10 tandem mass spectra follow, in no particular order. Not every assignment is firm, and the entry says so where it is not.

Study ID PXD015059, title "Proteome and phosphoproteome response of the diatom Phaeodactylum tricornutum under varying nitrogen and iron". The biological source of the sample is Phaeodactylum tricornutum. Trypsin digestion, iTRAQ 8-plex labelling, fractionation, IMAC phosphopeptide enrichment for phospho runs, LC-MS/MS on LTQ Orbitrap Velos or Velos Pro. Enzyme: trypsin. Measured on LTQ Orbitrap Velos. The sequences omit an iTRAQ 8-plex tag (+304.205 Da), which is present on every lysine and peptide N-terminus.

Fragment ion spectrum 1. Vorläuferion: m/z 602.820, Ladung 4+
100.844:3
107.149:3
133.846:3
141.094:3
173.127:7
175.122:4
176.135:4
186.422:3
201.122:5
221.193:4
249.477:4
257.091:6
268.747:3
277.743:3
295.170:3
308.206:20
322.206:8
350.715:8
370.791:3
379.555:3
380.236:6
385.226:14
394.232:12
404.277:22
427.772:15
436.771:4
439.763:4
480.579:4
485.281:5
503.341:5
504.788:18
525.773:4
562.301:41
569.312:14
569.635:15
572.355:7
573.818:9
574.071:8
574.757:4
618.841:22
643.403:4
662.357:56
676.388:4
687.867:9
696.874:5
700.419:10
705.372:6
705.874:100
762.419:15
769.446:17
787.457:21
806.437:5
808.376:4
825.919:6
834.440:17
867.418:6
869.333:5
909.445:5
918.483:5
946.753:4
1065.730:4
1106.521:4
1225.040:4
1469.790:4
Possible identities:
* VVS[Phospho]AGSLSSLDAESKNR (99%)
Share of listed intensity explained: 55%
Cleavages seen: 9 of 16
Protein: 1,3-beta-glucan synthase (BGS1, B7FQP6)
Residues: 1045-1061
Neutral mass: 2407.251 Da
Residues the ladder does not order: S3-A4, G5-S6, A12-R17
Ions assigned:
* 173.13 = internal-SL-CO
* 201.12 = internal-SL
* 404.28 = b1
* 503.34 = b2
* 504.79 = y6++
* 562.30 = y7++
* 618.84 = y8++
* 643.40 = b4-H3PO4
* 662.36 = y9++
* 696.87 = y10-H2O++
* 700.42 = b5-H3PO4
* 705.87 = y10++
* 762.42 = y11++
* 787.46 = b6-H3PO4
* 825.92 = y13-NH3++
* 834.44 = y13++
* 867.42 = b6-H2O

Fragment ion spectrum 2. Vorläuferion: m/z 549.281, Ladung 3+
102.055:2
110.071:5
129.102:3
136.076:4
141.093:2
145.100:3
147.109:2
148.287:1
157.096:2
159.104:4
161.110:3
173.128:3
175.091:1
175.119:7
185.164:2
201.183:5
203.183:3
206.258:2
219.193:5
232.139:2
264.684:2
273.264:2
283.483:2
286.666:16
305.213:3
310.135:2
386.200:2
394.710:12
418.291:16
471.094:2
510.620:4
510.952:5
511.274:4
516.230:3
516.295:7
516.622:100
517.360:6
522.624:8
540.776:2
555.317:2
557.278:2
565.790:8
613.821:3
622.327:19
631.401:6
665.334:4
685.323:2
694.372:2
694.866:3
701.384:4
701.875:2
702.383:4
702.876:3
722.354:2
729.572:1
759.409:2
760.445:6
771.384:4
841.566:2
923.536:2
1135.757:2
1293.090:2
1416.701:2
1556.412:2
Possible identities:
* LVNEFS[Phospho]PSRGR (98%)
Share of listed intensity explained: 53%
Cleavages seen: 7 of 10
Protein: CRC domain-containing protein (PHATRDRAFT_48955, B7G905)
Residues: 1299-1309
Neutral mass: 1644.821 Da
Residues the ladder does not order: F5-S6, P7-R9
Ions assigned:
* 102.06 = imm(E)
* 175.12 = y1
* 232.14 = y2
* 286.67 = y5++
* 305.21 = whole tag
* 394.71 = y7-H3PO4++
* 418.29 = b1
* 516.62 = parent-H3PO4+++
* 517.36 = b2
* 565.79 = y10-H3PO4++
* 631.40 = b3
* 760.45 = b4

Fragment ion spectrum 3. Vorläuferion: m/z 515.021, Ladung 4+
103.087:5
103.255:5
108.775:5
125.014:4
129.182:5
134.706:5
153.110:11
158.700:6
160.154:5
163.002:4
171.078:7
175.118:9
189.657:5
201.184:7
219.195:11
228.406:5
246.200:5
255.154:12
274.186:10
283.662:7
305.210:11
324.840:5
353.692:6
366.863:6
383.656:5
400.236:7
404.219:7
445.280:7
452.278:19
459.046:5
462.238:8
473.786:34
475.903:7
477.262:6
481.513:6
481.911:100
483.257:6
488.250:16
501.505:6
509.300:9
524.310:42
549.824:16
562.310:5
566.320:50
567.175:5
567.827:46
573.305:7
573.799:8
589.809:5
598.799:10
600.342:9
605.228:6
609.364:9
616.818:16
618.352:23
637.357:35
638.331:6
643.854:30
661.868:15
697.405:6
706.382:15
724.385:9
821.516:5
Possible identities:
* FGGASTSTGGKGS[Phospho]VR (98%)
Share of listed intensity explained: 47%
Cleavages seen: 9 of 14
Protein: Nascent polypeptide-associated complex subunit beta (PTTT1_LOCUS26078, A0A8J9X4J6)
Residues: 6-20
Neutral mass: 2056.055 Da
Residues the ladder does not order: T8-S13
Ions assigned:
* 175.12 = y1
* 274.19 = y2
* 305.21 = whole tag
* 445.28 = y6-H3PO4++
* 452.28 = b1
* 473.79 = y7-H3PO4++
* 509.30 = b2
* 524.31 = y8-H3PO4++
* 566.32 = b3
* 567.83 = y9-H3PO4++
* 573.31 = y8++
* 609.36 = a4
* 616.82 = y9++
* 618.35 = y10-H3PO4++
* 637.36 = b4
* 661.87 = y11-H3PO4++
* 706.38 = b5-H2O
* 724.39 = b5

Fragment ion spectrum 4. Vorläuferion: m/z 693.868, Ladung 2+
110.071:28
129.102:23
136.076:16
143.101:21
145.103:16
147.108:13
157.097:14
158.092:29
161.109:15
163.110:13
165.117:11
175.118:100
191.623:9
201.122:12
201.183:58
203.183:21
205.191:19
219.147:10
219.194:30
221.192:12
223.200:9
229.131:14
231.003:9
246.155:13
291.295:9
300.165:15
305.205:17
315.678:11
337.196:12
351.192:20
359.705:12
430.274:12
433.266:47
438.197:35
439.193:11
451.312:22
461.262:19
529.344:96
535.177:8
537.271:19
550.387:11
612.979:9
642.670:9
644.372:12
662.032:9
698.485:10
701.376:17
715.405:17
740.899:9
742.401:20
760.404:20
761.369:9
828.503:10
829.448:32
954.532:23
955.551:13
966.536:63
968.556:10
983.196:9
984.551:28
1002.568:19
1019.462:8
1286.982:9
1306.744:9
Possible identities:
* SS[Phospho]LADVIAAR (50%)
* S[Phospho]SLADVIAAR (50%)
Protein: Transmembrane protein (PHATRDRAFT_48305, B7G6P2)
Residues: 321-330
Neutral mass: 1385.721 Da
Ions assigned, assuming the first:
* 158.09 = y1-NH3
* 175.12 = y1
* 229.13 = y2-NH3
* 246.16 = y2
* 300.17 = y3-NH3
* 430.27 = y4
* 461.26 = b2-H3PO4
* 529.34 = y5
* 644.37 = y6
* 715.41 = y7
* 760.40 = b5-H3PO4

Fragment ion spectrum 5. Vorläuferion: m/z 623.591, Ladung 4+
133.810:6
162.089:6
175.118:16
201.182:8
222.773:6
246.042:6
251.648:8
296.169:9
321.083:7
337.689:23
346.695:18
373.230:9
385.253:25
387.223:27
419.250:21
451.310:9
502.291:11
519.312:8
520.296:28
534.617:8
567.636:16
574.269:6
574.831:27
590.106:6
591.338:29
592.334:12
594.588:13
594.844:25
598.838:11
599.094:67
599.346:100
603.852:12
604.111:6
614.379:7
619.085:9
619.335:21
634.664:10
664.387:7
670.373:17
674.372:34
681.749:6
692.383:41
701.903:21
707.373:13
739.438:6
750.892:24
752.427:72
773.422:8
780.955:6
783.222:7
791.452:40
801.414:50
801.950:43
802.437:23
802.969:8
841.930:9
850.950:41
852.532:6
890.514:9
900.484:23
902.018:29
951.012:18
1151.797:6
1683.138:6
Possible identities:
* NTATVVTSGESRKS[Phospho]PLR (70%)
* NTATVVTSGES[Phospho]RKSPLR (25%)
Protein: Uncharacterized protein (PHATRDRAFT_46296, B7G0R4)
Residues: 640-656
Neutral mass: 2490.335 Da
Ions assigned, assuming the first:
* 175.12 = y1
* 385.25 = y3
* 387.22 = internal-VVTS
* 419.25 = b1
* 502.29 = b2-H2O
* 520.30 = b2
* 534.62 = y11+++
* 567.64 = y12+++
* 591.34 = b3
* 599.09 = parent-H3PO4++++
* 599.35 = parent-H3PO4++++ 13C
* 619.09 = parent-H2O++++
* 619.34 = parent-NH3++++
* 664.39 = a4
* 674.37 = b4-H2O
* 692.38 = b4
* 701.90 = y10-H3PO4++
* 707.37 = y9++
* 750.89 = y10++
* 752.43 = y11-H3PO4++
* 791.45 = b5
* 801.41 = y11++
* 850.95 = y12++
* 890.51 = b6
* 900.48 = y13++
* 902.02 = y14-H3PO4++
* 951.01 = y14++

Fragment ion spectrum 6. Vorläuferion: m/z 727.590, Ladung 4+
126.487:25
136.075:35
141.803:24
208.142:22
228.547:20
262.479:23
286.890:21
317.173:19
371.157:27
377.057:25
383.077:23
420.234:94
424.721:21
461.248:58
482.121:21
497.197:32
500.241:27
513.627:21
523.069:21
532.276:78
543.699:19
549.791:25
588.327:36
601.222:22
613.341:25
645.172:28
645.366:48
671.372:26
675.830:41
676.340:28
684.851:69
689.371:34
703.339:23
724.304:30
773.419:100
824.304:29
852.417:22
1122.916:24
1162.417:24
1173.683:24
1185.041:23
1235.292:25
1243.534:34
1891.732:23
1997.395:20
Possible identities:
* DPATYM[Oxidation]EDVVPASDGS[Phospho]VGALATGGAR (45%)
* DPATYM[Oxidation]EDVVPAS[Phospho]DGSVGALATGGAR (45%)
Protein: Uncharacterized protein (PHATRDRAFT_47648, B7G4E3)
Residues: 425-450
Neutral mass: 2906.331 Da
Ions assigned, assuming the first:
* 136.08 = imm(Y)
* 420.23 = b1
* 461.25 = y5
* 532.28 = y6
* 588.33 = b3
* 645.37 = y7
* 671.37 = b4-H2O
* 684.85 = y16-H3PO4++
* 689.37 = b4
* 773.42 = y9
* 852.42 = b5
* 1243.53 = b8

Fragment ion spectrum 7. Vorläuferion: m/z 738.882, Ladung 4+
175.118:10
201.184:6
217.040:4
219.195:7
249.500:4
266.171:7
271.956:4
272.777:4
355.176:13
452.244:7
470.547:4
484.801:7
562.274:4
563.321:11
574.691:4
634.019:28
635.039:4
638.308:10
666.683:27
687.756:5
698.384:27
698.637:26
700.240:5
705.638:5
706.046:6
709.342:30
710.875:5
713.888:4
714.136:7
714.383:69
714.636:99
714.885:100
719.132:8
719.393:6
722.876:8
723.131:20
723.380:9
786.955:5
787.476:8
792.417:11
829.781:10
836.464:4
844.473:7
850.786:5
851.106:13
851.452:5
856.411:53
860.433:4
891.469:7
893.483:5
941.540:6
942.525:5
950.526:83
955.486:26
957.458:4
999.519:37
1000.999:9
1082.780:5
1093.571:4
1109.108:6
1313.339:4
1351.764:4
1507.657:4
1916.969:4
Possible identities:
* M[Oxidation]GEAFVPDDGKDALGIT[Phospho]VTRR (65%)
* M[Oxidation]GEAFVPDDGKDALGITVT[Phospho]RR (25%)
Protein: ABC transporter domain-containing protein (PTTT1_LOCUS159, A0A8J9TC08)
Residues: 274-294
Neutral mass: 2951.499 Da
Ions assigned, assuming the first:
* 175.12 = y1
* 266.17 = y4++
* 452.24 = b1
* 484.80 = y9-H3PO4++
* 638.31 = b3
* 666.68 = y15+++
* 709.34 = b4
* 714.38 = parent-H3PO4++++
* 714.64 = parent-H3PO4++++ 13C
* 714.89 = parent-H3PO4++++ 13C2
* 722.88 = parent-CH4SO++++
* 723.13 = parent-CH4SO++++ 13C
* 723.38 = parent-CH4SO++++ 13C2
* 792.42 = b5-CH4SO
* 856.41 = b5
* 893.48 = y13++
* 950.53 = y15-H3PO4++
* 955.49 = b6
* 999.52 = y15++
* 1109.11 = y18-H3PO4++

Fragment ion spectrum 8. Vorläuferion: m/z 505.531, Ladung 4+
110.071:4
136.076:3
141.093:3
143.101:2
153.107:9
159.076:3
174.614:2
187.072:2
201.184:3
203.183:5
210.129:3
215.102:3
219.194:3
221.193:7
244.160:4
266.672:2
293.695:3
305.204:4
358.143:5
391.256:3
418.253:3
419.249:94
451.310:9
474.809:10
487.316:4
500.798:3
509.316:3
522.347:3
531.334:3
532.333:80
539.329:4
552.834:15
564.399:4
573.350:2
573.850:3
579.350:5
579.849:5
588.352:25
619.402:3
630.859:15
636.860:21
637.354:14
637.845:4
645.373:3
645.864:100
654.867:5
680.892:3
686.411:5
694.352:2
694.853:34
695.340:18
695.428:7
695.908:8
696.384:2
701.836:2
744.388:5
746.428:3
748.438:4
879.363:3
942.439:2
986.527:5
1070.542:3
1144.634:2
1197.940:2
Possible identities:
* NIVDASS[Phospho]LRDIK (90%)
* NIVDAS[Phospho]SLRDIK (10%)
Share of listed intensity explained: 65%
Cleavages seen: 7 of 11
Protein: 40S ribosomal protein S26 (PTTT1_LOCUS31179, A0A8J9X8G4)
Residues: 43-54
Neutral mass: 2018.095 Da
Residues the ladder does not order: A5-S7, L8-D10
Ions assigned, assuming the first:
* 159.08 = internal-AS
* 187.07 = internal-DA
* 215.10 = internal-VD
* 391.26 = a1
* 419.25 = b1
* 451.31 = y1
* 474.81 = y5++
* 509.32 = y6-H3PO4++
* 532.33 = b2
* 552.83 = y7-H3PO4++
* 564.40 = y2
* 588.35 = y8-H3PO4++
* 637.35 = y8++
* 645.86 = y9-H3PO4++
* 694.85 = y9++
* 744.39 = y10++
* 746.43 = b4

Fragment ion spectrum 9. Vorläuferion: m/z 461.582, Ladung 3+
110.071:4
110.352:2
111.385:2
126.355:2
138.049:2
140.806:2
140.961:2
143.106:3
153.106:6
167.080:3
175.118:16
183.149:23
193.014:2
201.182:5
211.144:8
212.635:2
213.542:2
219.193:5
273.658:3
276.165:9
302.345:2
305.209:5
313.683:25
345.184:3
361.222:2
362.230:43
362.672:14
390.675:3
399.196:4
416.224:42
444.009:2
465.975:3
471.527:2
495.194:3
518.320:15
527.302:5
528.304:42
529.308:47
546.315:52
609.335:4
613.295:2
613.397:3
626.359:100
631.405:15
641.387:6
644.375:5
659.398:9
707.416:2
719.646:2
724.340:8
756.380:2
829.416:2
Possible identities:
* GPSIPLAS[Phospho]TR (95%)
Share of listed intensity explained: 83%
Cleavages seen: 5 of 9
Protein: Uncharacterized protein (PTTT1_LOCUS9340, A0A8J9S465)
Residues: 180-189
Neutral mass: 1381.724 Da
Residues the ladder does not order: P2-S3, P5-S8
Ions assigned:
* 175.12 = y1
* 183.15 = internal-IP-CO
* 211.14 = internal-IP
* 276.17 = y2
* 305.21 = whole tag
* 313.68 = y6-H3PO4++
* 345.18 = y3-H3PO4
* 362.23 = b1
* 362.67 = y6++
* 416.22 = y4-H3PO4
* 518.32 = a3
* 528.30 = b3-H2O
* 529.31 = y5-H3PO4
* 546.32 = b3
* 626.36 = y6-H3PO4
* 631.41 = a4
* 641.39 = b4-H2O
* 659.40 = b4
* 724.34 = y6

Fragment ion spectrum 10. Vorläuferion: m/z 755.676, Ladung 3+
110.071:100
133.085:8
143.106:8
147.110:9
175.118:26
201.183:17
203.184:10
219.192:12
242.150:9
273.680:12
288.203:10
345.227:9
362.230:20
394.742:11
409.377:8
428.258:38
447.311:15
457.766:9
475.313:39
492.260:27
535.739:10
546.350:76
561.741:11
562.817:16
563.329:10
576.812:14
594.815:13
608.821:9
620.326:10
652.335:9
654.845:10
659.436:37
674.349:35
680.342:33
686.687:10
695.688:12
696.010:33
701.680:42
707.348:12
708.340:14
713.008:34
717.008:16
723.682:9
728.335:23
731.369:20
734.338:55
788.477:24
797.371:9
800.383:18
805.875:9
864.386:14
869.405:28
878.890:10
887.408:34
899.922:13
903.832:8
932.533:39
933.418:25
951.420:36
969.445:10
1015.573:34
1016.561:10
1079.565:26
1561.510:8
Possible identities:
* GIAIESGM[Oxidation]HSSS[Phospho]TDM[Oxidation]GLR (65%)
* GIAIESGM[Oxidation]HSS[Phospho]STDM[Oxidation]GLR (25%)
Protein: Peptidase S59 domain-containing protein (PTTT1_LOCUS11406, A0A8J9T8E7)
Residues: 1074-1091
Neutral mass: 2264.006 Da
Ions assigned, assuming the first:
* 110.07 = imm(H)
* 175.12 = y1
* 288.20 = y2
* 345.23 = y3
* 362.23 = b1
* 428.26 = y4-CH4SO
* 475.31 = b2
* 492.26 = y4
* 546.35 = b3
* 608.82 = b9++
* 652.34 = b10++
* 659.44 = b4
* 708.34 = y6
* 734.34 = parent-CH4SO+++
* 788.48 = b5
* 864.39 = y8-H3PO4
* 932.53 = b7
* 951.42 = y9-H3PO4
* 1015.57 = b8-CH4SO
* 1079.57 = b8